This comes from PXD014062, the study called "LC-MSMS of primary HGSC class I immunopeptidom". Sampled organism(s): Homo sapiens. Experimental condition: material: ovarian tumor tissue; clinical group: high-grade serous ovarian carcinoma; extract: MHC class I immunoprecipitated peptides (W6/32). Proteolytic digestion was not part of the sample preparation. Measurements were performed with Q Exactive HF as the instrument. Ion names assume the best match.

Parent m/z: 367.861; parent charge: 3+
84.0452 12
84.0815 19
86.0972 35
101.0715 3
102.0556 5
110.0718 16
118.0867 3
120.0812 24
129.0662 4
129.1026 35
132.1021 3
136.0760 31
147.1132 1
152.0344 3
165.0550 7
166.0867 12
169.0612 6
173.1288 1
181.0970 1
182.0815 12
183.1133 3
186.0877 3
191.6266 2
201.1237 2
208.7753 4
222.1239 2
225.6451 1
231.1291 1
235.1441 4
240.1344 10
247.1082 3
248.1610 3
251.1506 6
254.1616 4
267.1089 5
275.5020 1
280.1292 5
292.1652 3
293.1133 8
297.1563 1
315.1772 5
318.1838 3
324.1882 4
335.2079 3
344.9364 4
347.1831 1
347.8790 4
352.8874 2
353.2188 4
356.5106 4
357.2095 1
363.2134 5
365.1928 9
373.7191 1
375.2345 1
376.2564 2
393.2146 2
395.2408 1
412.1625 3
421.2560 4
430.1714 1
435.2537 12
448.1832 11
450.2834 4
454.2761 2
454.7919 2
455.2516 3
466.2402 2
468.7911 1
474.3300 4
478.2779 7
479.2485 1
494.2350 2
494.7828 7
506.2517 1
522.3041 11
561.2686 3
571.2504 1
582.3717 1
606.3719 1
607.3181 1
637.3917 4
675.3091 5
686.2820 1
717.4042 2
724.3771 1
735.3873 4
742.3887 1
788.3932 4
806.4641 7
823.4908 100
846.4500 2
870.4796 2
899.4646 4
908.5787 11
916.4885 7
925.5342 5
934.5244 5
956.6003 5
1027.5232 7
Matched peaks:
m/z 182.0815: y1
m/z 448.1832: y3
m/z 561.2686: y4
m/z 675.3091: y5
m/z 788.3932: y6
m/z 916.4885: y7
m/z 186.0877: b2
m/z 293.1133: y2-18
m/z 430.1714: y3-18
m/z 899.4646: y7-17
m/z 1027.5232: y8-17
m/z 169.0612: b2-17
m/z 297.1563: b3-17
m/z 365.1928: int. NIH
m/z 478.2779: int. INIH
m/z 494.2350: int. NIHE
m/z 84.0452: immonium E-18
m/z 84.0815: immonium K-17
m/z 86.0972: immonium L/I
m/z 101.0715: immonium Q
m/z 102.0556: immonium E
m/z 110.0718: immonium H
m/z 136.0760: immonium Y
Proposed peptides:
1) GQKINIHEY | almost certain, 99%
Mods: none; Formula: C49H76N14O15; Cleavages seen: 6 of 8; Source protein: Endoplasmic reticulum lectin 1 (ERLEC1, Q96DZ1); Taxon: Homo sapiens